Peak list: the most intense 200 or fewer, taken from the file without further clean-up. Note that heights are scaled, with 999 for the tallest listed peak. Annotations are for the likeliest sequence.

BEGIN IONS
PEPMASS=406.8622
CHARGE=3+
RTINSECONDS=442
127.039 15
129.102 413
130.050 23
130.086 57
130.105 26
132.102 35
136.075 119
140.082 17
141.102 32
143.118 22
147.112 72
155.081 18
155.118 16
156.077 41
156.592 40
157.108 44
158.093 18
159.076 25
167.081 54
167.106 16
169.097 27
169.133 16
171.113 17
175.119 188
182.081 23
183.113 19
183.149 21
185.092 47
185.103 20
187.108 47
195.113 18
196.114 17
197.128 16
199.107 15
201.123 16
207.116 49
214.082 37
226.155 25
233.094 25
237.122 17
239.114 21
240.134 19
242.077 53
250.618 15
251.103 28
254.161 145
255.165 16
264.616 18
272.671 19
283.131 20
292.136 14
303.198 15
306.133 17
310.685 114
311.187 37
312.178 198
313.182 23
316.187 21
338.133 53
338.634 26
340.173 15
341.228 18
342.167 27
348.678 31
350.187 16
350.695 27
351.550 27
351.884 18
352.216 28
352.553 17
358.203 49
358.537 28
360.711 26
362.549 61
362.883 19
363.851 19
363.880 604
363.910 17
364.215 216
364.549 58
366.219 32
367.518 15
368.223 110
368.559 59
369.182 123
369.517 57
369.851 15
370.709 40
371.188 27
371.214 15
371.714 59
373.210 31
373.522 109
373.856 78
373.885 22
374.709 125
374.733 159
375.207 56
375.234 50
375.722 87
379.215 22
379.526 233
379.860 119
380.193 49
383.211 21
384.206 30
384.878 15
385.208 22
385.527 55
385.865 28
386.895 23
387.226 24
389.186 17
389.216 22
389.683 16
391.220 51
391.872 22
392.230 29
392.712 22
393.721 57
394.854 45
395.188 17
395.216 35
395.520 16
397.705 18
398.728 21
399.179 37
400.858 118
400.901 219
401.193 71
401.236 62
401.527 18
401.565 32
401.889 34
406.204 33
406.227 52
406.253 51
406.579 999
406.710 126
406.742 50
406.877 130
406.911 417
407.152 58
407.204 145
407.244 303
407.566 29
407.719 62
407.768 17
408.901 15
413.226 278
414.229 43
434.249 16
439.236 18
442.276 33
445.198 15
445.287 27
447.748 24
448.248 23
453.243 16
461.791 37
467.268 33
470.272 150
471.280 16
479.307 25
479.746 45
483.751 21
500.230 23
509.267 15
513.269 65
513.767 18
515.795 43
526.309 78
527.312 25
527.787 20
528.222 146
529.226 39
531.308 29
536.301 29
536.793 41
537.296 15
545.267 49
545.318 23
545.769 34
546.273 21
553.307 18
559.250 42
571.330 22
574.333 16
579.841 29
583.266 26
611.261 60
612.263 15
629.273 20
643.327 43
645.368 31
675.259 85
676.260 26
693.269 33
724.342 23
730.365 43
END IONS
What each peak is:
156.592	y2++
157.108	y1-H2O
158.093	y1-NH3
175.119	y1
207.116	y3++
233.094	a2
264.616	b4-H2O++
312.178	y2
313.182	y2 13C
338.133	b5-H2O++
338.634	b5-H2O++ 13C
385.527	p-CH4SO+++
385.865	p-CH4SO+++ 13C
395.216	y3-H2O
399.179	b3-H2O
400.858	p-H2O+++
401.193	p-H2O+++ 13C
401.527	p-H2O+++ 13C2
413.226	y3
414.229	y3 13C
445.198	b7-H2O++
447.748	y7-CH4SO++
448.248	y7-CH4SO++ 13C
479.746	y7++
513.269	y8-CH4SO++
513.767	y8-CH4SO++ 13C
526.309	y4
527.312	y4 13C
528.222	b4-H2O
529.226	b4-H2O 13C
545.267	y8++
545.769	y8++ 13C
546.273	int(REM[Oxidation]L)
629.273	b5-CH4SO
675.259	b5-H2O
676.260	b5-H2O 13C
693.269	b5
Top hit: EMREM[Oxidation]LTHR
Confidence: 99%
Error: +0.2 ppm | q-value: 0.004 | From protein: Hypoxia-inducible factor 1-alpha (HIF1A, Q16665) | Organism: Homo sapiens | Residues the ladder does not order: R3-M5

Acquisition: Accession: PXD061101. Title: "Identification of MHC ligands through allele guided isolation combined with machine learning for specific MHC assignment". Source species: Homo sapiens. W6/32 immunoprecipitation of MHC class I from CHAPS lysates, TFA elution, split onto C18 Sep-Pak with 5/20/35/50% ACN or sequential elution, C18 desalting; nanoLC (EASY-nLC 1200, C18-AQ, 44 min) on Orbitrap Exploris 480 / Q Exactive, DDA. Sample conditions: strain: LP-1; material: cell line MHC class I immunopeptides; extract: sequential acetonitrile elution (mix). Sample preparation did not include digestion with a protease. Tandem mass spectra were obtained by HCD.